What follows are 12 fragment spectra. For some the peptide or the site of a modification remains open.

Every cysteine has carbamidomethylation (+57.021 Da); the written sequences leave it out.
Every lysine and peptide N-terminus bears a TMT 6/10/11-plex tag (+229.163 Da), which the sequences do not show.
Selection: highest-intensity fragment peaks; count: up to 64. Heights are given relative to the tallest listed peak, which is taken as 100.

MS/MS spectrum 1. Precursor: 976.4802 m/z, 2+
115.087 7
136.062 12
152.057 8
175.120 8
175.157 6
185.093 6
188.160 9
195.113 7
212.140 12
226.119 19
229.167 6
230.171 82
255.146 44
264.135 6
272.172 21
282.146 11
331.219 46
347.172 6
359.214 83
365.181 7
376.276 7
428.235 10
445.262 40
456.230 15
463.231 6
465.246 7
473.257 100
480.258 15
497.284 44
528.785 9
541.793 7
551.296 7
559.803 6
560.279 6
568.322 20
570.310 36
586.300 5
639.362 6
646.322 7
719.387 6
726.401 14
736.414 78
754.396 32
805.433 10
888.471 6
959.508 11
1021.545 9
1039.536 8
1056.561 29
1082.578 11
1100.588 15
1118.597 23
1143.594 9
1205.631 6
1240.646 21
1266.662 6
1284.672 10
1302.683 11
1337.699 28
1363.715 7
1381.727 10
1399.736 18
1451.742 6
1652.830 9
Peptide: ENPPSPPTS[Phospho]PAAPQPR
Certainty: tentative
Close rivals: ENPPS[Phospho]PPTSPAAPQPR (tentative)
The fragments leave the site open.
Peak identities, assuming the first:
115.087 7 ?
136.062 12 ?
152.057 8 ?
175.120 8 y1
175.157 6 ?
185.093 6 PS internal
188.160 9 ?
195.113 7 PP internal
212.140 12 ?
226.119 19 PQ internal
229.167 6 ?
230.171 82 whole tag
255.146 44 y2-NH3
264.135 6 PPS-H2O internal
272.172 21 y2
282.146 11 PPS internal
331.219 46 a1
347.172 6 ?
359.214 83 b1
365.181 7 ?
376.276 7 ?
428.235 10 ?
445.262 40 a2
456.230 15 b2-NH3
463.231 6 ?
465.246 7 PAAPQ internal
473.257 100 b2
480.258 15 y4-NH3
497.284 44 y4
528.785 9 ?
541.793 7 ?
551.296 7 y5-NH3
559.803 6 ?
560.279 6 ?
568.322 20 y5
570.310 36 b3
586.300 5 ?
639.362 6 y6
646.322 7 ?
719.387 6 y7-NH3
726.401 14 a5
736.414 78 y7
754.396 32 b5
805.433 10 y8-H3PO4
888.471 6 ?
959.508 11 ?
1021.545 9 ?
1039.536 8 ?
1056.561 29 ?
1082.578 11 ?
1100.588 15 y11-H3PO4
1118.597 23 ?
1143.594 9 ?
1205.631 6 ?
1240.646 21 ?
1266.662 6 ?
1284.672 10 y13-H3PO4
1302.683 11 ?
1337.699 28 ?
1363.715 7 ?
1381.727 10 y14-H3PO4
1399.736 18 ?
1451.742 6 ?
1652.830 9 ?

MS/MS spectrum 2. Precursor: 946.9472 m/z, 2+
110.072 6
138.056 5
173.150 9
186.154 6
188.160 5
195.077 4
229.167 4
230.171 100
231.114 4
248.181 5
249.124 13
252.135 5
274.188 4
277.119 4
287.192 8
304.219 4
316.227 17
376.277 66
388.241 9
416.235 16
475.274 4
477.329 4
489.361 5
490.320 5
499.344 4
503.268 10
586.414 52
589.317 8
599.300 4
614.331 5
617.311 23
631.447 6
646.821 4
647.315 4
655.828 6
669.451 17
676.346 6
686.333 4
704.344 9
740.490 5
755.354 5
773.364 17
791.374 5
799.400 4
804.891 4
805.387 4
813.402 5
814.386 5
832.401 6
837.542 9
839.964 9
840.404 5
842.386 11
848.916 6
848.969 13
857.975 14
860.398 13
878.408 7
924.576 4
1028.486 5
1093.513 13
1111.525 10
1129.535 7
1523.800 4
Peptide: GESNSSS[Phospho]PAT[Phospho]PIK
Certainty: leaning
Close rivals: GESNSS[Phospho]SPAT[Phospho]PIK (doubtful)
The fragments leave the site open.
Peak identities, assuming the first:
110.072 6 ?
138.056 5 ?
173.150 9 ?
186.154 6 ?
188.160 5 ?
195.077 4 ?
229.167 4 ?
230.171 100 whole tag
231.114 4 ?
248.181 5 ?
249.124 13 ?
252.135 5 ?
274.188 4 ?
277.119 4 ?
287.192 8 b1
304.219 4 ?
316.227 17 ?
376.277 66 y1
388.241 9 a2
416.235 16 b2
475.274 4 a3
477.329 4 ?
489.361 5 y2
490.320 5 ?
499.344 4 ?
503.268 10 b3
586.414 52 y3
589.317 8 a4
599.300 4 b4-H2O
614.331 5 ?
617.311 23 b4
631.447 6 ?
646.821 4 y10-H3PO4 2+
647.315 4 y10-H3PO4 2+ isotope
655.828 6 ?
669.451 17 y4-H3PO4
676.346 6 a5
686.333 4 b5-H2O
704.344 9 b5
740.490 5 y5-H3PO4
755.354 5 ?
773.364 17 b6-H2O
791.374 5 b6
799.400 4 ?
804.891 4 ?
805.387 4 ?
813.402 5 ?
814.386 5 ?
832.401 6 ?
837.542 9 y6-H3PO4
839.964 9 ?
840.404 5 ?
842.386 11 ?
848.916 6 ?
848.969 13 ?
857.975 14 ?
860.398 13 b7-H3PO4
878.408 7 ?
924.576 4 ?
1028.486 5 b9-H3PO4
1093.513 13 ?
1111.525 10 ?
1129.535 7 ?
1523.800 4 ?

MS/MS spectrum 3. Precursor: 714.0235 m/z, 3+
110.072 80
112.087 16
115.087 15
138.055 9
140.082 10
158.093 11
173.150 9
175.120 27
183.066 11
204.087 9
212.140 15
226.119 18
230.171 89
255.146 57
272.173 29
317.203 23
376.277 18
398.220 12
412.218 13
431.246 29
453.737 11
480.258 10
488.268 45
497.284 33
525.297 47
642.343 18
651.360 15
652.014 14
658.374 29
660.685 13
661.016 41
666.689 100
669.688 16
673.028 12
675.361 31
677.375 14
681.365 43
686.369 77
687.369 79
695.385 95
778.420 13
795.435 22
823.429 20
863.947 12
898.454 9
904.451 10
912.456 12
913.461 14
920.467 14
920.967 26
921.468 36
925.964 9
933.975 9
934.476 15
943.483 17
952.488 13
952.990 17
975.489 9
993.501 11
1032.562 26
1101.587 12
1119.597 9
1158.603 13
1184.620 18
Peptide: SNGPTHT[Phospho]SPTRPTPQPR
Certainty: leaning
Close rivals: SNGPTHTS[Phospho]PTRPTPQPR (doubtful)
The fragments leave the site open.
Peak identities, assuming the first:
110.072 80 imm H
112.087 16 imm R-NH3
115.087 15 ?
138.055 9 ?
140.082 10 ?
158.093 11 y1-NH3
173.150 9 ?
175.120 27 y1
183.066 11 ?
204.087 9 ?
212.140 15 ?
226.119 18 PQ internal
230.171 89 whole tag
255.146 57 y2-NH3
272.173 29 y2
317.203 23 b1
376.277 18 ?
398.220 12 ?
412.218 13 b6 2+
431.246 29 b2
453.737 11 b7-H3PO4 2+
480.258 10 y4-NH3
488.268 45 b3
497.284 33 y4
525.297 47 y9 2+
642.343 18 ?
651.360 15 ?
652.014 14 ?
658.374 29 a5
660.685 13 ?
661.016 41 ?
666.689 100 ?
669.688 16 ?
673.028 12 ?
675.361 31 ?
677.375 14 y6-H2O
681.365 43 parent-H3PO4 3+
686.369 77 b5
687.369 79 ?
695.385 95 y6
778.420 13 ?
795.435 22 a6
823.429 20 b6
863.947 12 ?
898.454 9 ?
904.451 10 ?
912.456 12 ?
913.461 14 ?
920.467 14 ?
920.967 26 ?
921.468 36 ?
925.964 9 ?
933.975 9 ?
934.476 15 ?
943.483 17 ?
952.488 13 ?
952.990 17 ?
975.489 9 ?
993.501 11 b8-H3PO4
1032.562 26 y9-NH3
1101.587 12 ?
1119.597 9 y10-NH3
1158.603 13 ?
1184.620 18 ?

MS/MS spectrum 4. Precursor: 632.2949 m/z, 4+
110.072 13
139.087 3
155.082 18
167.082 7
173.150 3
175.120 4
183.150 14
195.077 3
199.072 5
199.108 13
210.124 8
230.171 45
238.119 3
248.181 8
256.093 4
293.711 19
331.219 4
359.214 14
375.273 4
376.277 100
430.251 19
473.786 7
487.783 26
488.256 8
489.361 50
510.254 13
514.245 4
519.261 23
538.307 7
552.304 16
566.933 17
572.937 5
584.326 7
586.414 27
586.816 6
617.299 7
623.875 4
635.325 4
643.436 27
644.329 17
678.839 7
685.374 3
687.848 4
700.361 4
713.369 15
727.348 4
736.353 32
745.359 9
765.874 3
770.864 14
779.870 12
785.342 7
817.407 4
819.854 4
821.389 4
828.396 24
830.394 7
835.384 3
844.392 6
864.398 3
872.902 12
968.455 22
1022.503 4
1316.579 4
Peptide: EEEKES[Phospho]DSDS[Phospho]EGPIK
Certainty: fairly confident
Theoretical neutral mass: 2525.1432 Da
Peak identities:
110.072 13 ?
139.087 3 ?
155.082 18 GP internal
167.082 7 ?
173.150 3 ?
175.120 4 ?
183.150 14 ?
195.077 3 ?
199.072 5 ?
199.108 13 ?
210.124 8 ?
230.171 45 whole tag
238.119 3 ?
248.181 8 ?
256.093 4 ?
293.711 19 y3 2+
331.219 4 a1
359.214 14 b1
375.273 4 ?
376.277 100 y1
430.251 19 ?
473.786 7 ?
487.783 26 b4 2+
488.256 8 b2
489.361 50 y2
510.254 13 ?
514.245 4 ?
519.261 23 ?
538.307 7 ?
552.304 16 b5 2+
566.933 17 ?
572.937 5 ?
584.326 7 ?
586.414 27 y3
586.816 6 b6-H3PO4 2+
617.299 7 b3
623.875 4 ?
635.325 4 ?
643.436 27 y4
644.329 17 b7-H3PO4 2+
678.839 7 ?
685.374 3 ?
687.848 4 b8-H3PO4 2+
700.361 4 ?
713.369 15 ?
727.348 4 ?
736.353 32 ?
745.359 9 b9-H3PO4 2+
765.874 3 ?
770.864 14 ?
779.870 12 ?
785.342 7 b9-H2O 2+
817.407 4 ?
819.854 4 ?
821.389 4 ?
828.396 24 ?
830.394 7 ?
835.384 3 ?
844.392 6 ?
864.398 3 ?
872.902 12 ?
968.455 22 ?
1022.503 4 ?
1316.579 4 ?

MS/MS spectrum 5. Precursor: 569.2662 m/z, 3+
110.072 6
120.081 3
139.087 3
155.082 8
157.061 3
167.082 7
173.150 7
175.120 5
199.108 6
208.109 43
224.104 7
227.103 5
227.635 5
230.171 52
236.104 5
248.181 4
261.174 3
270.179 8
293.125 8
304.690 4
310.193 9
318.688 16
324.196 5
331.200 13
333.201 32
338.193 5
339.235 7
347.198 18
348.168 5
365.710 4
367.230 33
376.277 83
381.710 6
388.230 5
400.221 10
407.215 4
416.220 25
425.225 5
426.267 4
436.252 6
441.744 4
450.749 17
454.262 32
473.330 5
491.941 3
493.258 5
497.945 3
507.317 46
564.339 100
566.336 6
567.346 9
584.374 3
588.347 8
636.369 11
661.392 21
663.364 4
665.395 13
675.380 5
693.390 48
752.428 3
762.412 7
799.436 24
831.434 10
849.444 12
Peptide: HSLS[Phospho]GSS[Phospho]PGMK
Certainty: fairly confident
Close rivals: HSLS[Phospho]GS[Phospho]SPGMK (doubtful)
The fragments leave the site open.
Theoretical neutral mass: 1704.7713 Da
Peak identities, assuming the first:
110.072 6 imm H
120.081 3 ?
139.087 3 ?
155.082 8 PG internal
157.061 3 ?
167.082 7 ?
173.150 7 ?
175.120 5 ?
199.108 6 ?
208.109 43 ?
224.104 7 ?
227.103 5 ?
227.635 5 b2 2+
230.171 52 whole tag
236.104 5 ?
248.181 4 ?
261.174 3 ?
270.179 8 ?
293.125 8 ?
304.690 4 ?
310.193 9 ?
318.688 16 b4-H3PO4 2+
324.196 5 ?
331.200 13 y4 2+
333.201 32 ?
338.193 5 ?
339.235 7 a1
347.198 18 b5-H3PO4 2+
348.168 5 ?
365.710 4 y5-H3PO4 2+
367.230 33 b1
376.277 83 y1
381.710 6 ?
388.230 5 ?
400.221 10 ?
407.215 4 ?
416.220 25 ?
425.225 5 ?
426.267 4 a2
436.252 6 b2-H2O
441.744 4 ?
450.749 17 ?
454.262 32 b2
473.330 5 ?
491.941 3 ?
493.258 5 ?
497.945 3 ?
507.317 46 y2
564.339 100 y3
566.336 6 ?
567.346 9 b3
584.374 3 ?
588.347 8 ?
636.369 11 b4-H3PO4
661.392 21 y4
663.364 4 ?
665.395 13 ?
675.380 5 ?
693.390 48 b5-H3PO4
752.428 3 ?
762.412 7 ?
799.436 24 ?
831.434 10 ?
849.444 12 ?

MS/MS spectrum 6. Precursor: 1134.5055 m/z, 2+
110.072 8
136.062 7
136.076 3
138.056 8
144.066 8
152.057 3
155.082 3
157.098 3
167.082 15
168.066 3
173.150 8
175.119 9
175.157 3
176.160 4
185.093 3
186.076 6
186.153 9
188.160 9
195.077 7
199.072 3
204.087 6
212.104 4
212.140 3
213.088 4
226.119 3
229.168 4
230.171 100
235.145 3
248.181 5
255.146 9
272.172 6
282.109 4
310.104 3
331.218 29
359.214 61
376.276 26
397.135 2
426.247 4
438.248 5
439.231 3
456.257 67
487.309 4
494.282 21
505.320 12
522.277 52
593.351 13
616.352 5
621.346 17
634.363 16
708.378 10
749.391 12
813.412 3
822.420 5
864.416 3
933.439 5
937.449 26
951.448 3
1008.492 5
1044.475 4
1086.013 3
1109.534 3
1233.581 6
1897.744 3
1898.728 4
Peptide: EYVSNDATQS[Phospho]DDEEK
Certainty: fairly confident
Close rivals: EYVSNDAT[Phospho]QSDDEEK (doubtful)
The fragments leave the site open.
Theoretical neutral mass: 2266.9884 Da
Peak identities, assuming the first:
110.072 8 ?
136.062 7 ?
136.076 3 imm Y
138.056 8 ?
144.066 8 ?
152.057 3 ?
155.082 3 ?
157.098 3 ?
167.082 15 ?
168.066 3 ?
173.150 8 ?
175.119 9 ?
175.157 3 ?
176.160 4 ?
185.093 3 ?
186.076 6 ?
186.153 9 ?
188.160 9 ?
195.077 7 ?
199.072 3 ?
204.087 6 ?
212.104 4 ?
212.140 3 ?
213.088 4 ?
226.119 3 ?
229.168 4 ?
230.171 100 whole tag
235.145 3 ?
248.181 5 ?
255.146 9 ?
272.172 6 ?
282.109 4 ?
310.104 3 ?
331.218 29 a1
359.214 61 b1
376.276 26 y1
397.135 2 ?
426.247 4 ?
438.248 5 ?
439.231 3 ?
456.257 67 ?
487.309 4 y2-H2O
494.282 21 a2
505.320 12 y2
522.277 52 b2
593.351 13 a3
616.352 5 y3-H2O
621.346 17 b3
634.363 16 y3
708.378 10 b4
749.391 12 y4
813.412 3 ?
822.420 5 b5
864.416 3 y5
933.439 5 y6-H3PO4
937.449 26 b6
951.448 3 ?
1008.492 5 b7
1044.475 4 ?
1086.013 3 ?
1109.534 3 b8
1233.581 6 y9-H3PO4
1897.744 3 ?
1898.728 4 ?

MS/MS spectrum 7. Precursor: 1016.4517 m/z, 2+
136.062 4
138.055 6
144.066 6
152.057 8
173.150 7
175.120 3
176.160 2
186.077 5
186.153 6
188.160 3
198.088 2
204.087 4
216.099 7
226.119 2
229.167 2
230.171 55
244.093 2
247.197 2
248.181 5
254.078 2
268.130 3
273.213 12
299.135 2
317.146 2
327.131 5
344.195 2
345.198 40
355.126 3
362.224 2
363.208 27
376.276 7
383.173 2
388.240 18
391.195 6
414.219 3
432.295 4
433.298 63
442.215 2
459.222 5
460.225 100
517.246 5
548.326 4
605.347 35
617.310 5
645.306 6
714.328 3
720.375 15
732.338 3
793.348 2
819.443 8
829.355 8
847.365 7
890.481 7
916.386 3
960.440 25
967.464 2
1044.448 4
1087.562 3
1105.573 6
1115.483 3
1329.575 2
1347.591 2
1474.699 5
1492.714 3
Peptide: DDGQSDS[Phospho]QAVDGDGK
Certainty: fairly confident
Close rivals: DDGQS[Phospho]DSQAVDGDGK (doubtful)
The fragments leave the site open.
Theoretical neutral mass: 2030.8836 Da
Peak identities, assuming the first:
136.062 4 ?
138.055 6 ?
144.066 6 ?
152.057 8 ?
173.150 7 ?
175.120 3 ?
176.160 2 ?
186.077 5 ?
186.153 6 ?
188.160 3 ?
198.088 2 QS-H2O internal
204.087 4 ?
216.099 7 QS internal
226.119 2 ?
229.167 2 ?
230.171 55 whole tag
244.093 2 ?
247.197 2 ?
248.181 5 ?
254.078 2 ?
268.130 3 ?
273.213 12 ?
299.135 2 ?
317.146 2 ?
327.131 5 ?
344.195 2 ?
345.198 40 b1
355.126 3 ?
362.224 2 ?
363.208 27 ?
376.276 7 y1
383.173 2 ?
388.240 18 ?
391.195 6 ?
414.219 3 ?
432.295 4 ?
433.298 63 y2
442.215 2 b2-H2O
459.222 5 ?
460.225 100 b2
517.246 5 b3
548.326 4 y3
605.347 35 y4
617.310 5 a4
645.306 6 b4
714.328 3 b5-H2O
720.375 15 y5
732.338 3 b5
793.348 2 ?
819.443 8 y6
829.355 8 b6-H2O
847.365 7 b6
890.481 7 y7
916.386 3 b7-H3PO4
960.440 25 ?
967.464 2 parent-H3PO4 2+
1044.448 4 b8-H3PO4
1087.562 3 y9-H3PO4
1105.573 6 ?
1115.483 3 b9-H3PO4
1329.575 2 b11-H3PO4
1347.591 2 ?
1474.699 5 y13-H3PO4
1492.714 3 ?

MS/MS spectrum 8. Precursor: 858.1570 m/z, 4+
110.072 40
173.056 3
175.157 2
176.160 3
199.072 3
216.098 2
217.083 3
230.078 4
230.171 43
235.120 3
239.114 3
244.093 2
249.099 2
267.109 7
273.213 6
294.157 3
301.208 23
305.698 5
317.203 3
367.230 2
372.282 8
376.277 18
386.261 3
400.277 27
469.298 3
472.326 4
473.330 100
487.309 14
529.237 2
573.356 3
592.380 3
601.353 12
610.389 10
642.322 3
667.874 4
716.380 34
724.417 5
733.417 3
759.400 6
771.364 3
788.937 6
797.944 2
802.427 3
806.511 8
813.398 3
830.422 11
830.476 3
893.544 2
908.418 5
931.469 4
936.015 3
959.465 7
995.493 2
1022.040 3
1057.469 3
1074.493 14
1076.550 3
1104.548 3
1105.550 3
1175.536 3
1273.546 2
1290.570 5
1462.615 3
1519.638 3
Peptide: unassigned

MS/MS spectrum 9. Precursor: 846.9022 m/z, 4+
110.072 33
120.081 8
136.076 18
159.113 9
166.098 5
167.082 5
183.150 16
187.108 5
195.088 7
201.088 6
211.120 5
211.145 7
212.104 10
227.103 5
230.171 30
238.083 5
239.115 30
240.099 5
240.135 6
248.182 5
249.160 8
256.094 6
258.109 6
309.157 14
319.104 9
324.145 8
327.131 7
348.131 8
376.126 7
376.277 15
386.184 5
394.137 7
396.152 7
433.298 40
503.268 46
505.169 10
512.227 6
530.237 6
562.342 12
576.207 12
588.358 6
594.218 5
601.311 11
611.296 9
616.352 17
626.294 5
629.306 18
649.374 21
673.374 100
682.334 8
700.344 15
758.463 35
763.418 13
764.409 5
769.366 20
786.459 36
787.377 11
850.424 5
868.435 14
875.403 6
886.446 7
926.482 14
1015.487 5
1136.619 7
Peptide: none found

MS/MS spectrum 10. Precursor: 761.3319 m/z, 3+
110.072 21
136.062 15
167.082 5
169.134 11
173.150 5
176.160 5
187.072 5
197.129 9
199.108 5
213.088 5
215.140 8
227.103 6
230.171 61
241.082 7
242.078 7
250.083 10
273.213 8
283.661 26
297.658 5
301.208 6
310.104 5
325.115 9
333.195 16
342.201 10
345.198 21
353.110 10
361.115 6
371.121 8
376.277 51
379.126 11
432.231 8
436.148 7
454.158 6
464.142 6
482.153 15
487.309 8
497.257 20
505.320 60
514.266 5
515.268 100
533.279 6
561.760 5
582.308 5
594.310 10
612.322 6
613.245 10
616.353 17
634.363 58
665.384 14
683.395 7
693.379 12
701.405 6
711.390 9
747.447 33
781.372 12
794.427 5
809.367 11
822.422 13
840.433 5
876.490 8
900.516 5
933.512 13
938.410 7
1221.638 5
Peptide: none found

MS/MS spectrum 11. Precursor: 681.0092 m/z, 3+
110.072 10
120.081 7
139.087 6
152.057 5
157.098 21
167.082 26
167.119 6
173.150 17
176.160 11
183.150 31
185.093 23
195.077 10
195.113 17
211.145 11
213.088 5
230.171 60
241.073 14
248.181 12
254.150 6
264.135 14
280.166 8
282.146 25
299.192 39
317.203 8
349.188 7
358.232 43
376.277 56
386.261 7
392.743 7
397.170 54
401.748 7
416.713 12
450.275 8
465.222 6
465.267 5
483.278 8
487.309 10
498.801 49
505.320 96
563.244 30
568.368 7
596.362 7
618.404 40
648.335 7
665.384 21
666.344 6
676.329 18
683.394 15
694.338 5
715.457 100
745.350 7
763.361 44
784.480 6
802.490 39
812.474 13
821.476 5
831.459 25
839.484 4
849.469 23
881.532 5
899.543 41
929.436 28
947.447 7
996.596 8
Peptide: S[Phospho]PSLS[Phospho]PSPPSPIEK
Certainty: tentative
Close rivals: S[Phospho]PSLSPS[Phospho]PPSPIEK (tentative)
The fragments leave the site open.
Peak identities, assuming the first:
110.072 10 ?
120.081 7 ?
139.087 6 ?
152.057 5 ?
157.098 21 PS-CO internal
167.082 26 PS-H2O internal
167.119 6 PP-CO internal
173.150 17 ?
176.160 11 ?
183.150 31 PI-CO internal
185.093 23 PS internal
195.077 10 ?
195.113 17 PP internal
211.145 11 PI internal
213.088 5 ?
230.171 60 whole tag
241.073 14 ?
248.181 12 ?
254.150 6 ?
264.135 14 PSP-H2O internal
280.166 8 ?
282.146 25 PSP internal
299.192 39 ?
317.203 8 ?
349.188 7 ?
358.232 43 y4 2+
376.277 56 y1
386.261 7 ?
392.743 7 y5-H2O 2+
397.170 54 b1
401.748 7 y5 2+
416.713 12 ?
450.275 8 y6 2+
465.222 6 ?
465.267 5 ?
483.278 8 b3-H3PO4
487.309 10 y2-H2O
498.801 49 y7 2+
505.320 96 y2
563.244 30 b3-H2O
568.368 7 ?
596.362 7 b4-H3PO4
618.404 40 y3
648.335 7 ?
665.384 21 ?
666.344 6 a4
676.329 18 b4-H2O
683.394 15 ?
694.338 5 b4
715.457 100 y4
745.350 7 ?
763.361 44 b5-H3PO4
784.480 6 y5-H2O
802.490 39 y5
812.474 13 ?
821.476 5 ?
831.459 25 ?
839.484 4 ?
849.469 23 ?
881.532 5 y6-H2O
899.543 41 y6
929.436 28 ?
947.447 7 b7-H3PO4
996.596 8 y7

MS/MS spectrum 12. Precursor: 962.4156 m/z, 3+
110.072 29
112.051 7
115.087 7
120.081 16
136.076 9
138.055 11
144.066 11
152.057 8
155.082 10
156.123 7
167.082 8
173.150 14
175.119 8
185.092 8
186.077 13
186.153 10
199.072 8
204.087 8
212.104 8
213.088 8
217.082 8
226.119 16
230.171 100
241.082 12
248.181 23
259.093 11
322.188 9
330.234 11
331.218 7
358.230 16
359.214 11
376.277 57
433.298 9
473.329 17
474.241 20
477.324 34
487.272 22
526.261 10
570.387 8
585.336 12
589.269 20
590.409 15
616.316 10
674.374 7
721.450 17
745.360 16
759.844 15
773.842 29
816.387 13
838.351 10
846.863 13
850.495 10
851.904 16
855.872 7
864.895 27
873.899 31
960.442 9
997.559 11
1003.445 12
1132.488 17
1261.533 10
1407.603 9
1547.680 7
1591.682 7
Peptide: EDDRSQHS[Phospho]S[Phospho]GNGNDFEMITK
Certainty: leaning
Close rivals: EDDRS[Phospho]QHS[Phospho]SGNGNDFEMITK (doubtful); EDDRS[Phospho]QHSS[Phospho]GNGNDFEMITK (doubtful)
The fragments leave the site open.
Peak identities, assuming the first:
110.072 29 imm H
112.051 7 ?
115.087 7 ?
120.081 16 imm F
136.076 9 ?
138.055 11 ?
144.066 11 ?
152.057 8 ?
155.082 10 ?
156.123 7 ?
167.082 8 ?
173.150 14 ?
175.119 8 ?
185.092 8 ?
186.077 13 ?
186.153 10 ?
199.072 8 ?
204.087 8 ?
212.104 8 ?
213.088 8 ?
217.082 8 ?
226.119 16 ?
230.171 100 whole tag
241.082 12 ?
248.181 23 ?
259.093 11 ?
322.188 9 ?
330.234 11 ?
331.218 7 a1
358.230 16 ?
359.214 11 b1
376.277 57 y1
433.298 9 ?
473.329 17 ?
474.241 20 b2
477.324 34 y2
487.272 22 ?
526.261 10 ?
570.387 8 ?
585.336 12 ?
589.269 20 b3
590.409 15 y3
616.316 10 ?
674.374 7 ?
721.450 17 y4
745.360 16 ?
759.844 15 ?
773.842 29 ?
816.387 13 ?
838.351 10 ?
846.863 13 ?
850.495 10 y5
851.904 16 ?
855.872 7 ?
864.895 27 ?
873.899 31 ?
960.442 9 ?
997.559 11 y6
1003.445 12 ?
1132.488 17 ?
1261.533 10 ?
1407.603 9 ?
1547.680 7 ?
1591.682 7 ?

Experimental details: Sample species: Mus musculus.